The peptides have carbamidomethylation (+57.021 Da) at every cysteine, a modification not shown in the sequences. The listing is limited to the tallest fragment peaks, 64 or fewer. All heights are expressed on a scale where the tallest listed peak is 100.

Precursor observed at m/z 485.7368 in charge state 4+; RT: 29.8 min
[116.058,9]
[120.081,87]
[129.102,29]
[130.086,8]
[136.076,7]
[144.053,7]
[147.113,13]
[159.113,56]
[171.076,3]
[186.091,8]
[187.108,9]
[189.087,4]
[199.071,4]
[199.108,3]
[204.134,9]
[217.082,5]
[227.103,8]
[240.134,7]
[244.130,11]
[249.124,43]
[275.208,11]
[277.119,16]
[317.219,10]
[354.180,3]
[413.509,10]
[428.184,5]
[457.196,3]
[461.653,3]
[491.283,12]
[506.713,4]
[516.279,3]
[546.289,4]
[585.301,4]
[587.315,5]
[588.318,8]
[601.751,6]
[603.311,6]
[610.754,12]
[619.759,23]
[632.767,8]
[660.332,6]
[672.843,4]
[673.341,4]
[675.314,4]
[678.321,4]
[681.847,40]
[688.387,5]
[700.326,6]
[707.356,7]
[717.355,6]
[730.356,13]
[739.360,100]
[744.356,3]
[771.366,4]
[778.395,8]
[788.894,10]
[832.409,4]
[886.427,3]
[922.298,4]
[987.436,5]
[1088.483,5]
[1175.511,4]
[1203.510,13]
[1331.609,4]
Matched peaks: {"120.081": "immonium F", "129.102": "y1-H2O", "130.086": "y1-NH3", "147.113": "y1", "159.113": "SV-CO internal", "187.108": "SV internal", "189.087": "ES-CO internal", "199.071": "ES-H2O internal", "217.082": "ES internal", "249.124": "a2", "275.208": "y2", "277.119": "b2", "354.180": "y6++", "491.283": "y4", "672.843": "y12-H2O++", "673.341": "y12-H2O++ isotope", "681.847": "y12++", "707.356": "y6", "730.356": "y13-H2O++", "739.360": "y13++", "778.395": "y7", "788.894": "y14++", "832.409": "y15++"}
Top hit: FESVDGERLEASESEKK - 99%
Mods: none
Calculated monoisotopic mass: 1938.9171 Da
Precursor mass error: +0.5 ppm
Protein match: Ftsh-like protease (ftsh11, Q6A167)
Location: 97-113
Taxon: Pisum sativum
Order not fixed by the main ion series: F1-E2, G6-E10, S12-E13, S14-E15

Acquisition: This one is from Lathyrus oleraceus. Sample conditions: material: chloroplast membrane fraction; extract: sucrose gradient membrane fraction, in-gel tryptic digest. Digested with trypsin. Acquisition was done on Orbitrap Eclipse.